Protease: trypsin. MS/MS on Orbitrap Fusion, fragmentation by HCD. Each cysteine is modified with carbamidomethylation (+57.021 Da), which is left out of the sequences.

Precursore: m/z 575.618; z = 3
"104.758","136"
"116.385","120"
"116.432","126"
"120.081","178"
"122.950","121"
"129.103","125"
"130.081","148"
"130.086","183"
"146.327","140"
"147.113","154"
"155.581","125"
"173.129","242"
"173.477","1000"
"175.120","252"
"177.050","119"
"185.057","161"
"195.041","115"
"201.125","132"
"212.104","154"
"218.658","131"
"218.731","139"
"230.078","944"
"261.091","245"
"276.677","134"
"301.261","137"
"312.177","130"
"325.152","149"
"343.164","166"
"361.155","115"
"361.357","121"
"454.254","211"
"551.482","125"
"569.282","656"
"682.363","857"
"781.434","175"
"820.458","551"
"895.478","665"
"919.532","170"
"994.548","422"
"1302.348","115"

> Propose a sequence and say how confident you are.
DNLQMEVNVIDAAHR
Conf.: 0.99

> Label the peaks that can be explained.
y1 at 175.120, b2 at 230.078, internal ME at 261.091, y2 at 312.177, b3-H2O at 325.152, b3 at 343.164, y4 at 454.254, y5 at 569.282, y6 at 682.363, y7 at 781.434, y8 at 895.478, y9 at 994.548

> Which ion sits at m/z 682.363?
The signal at m/z 682.363 corresponds to y6, namely the last 6 residues (IDAAHR), charge 1+.

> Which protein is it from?
GDP-L-fucose synthase (wcaG, Q72FX3), residues 83 to 97.

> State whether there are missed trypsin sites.
Missed sites: 0.

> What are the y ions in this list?
y1, y2, y4, y5, y6, y7, y8 and y9.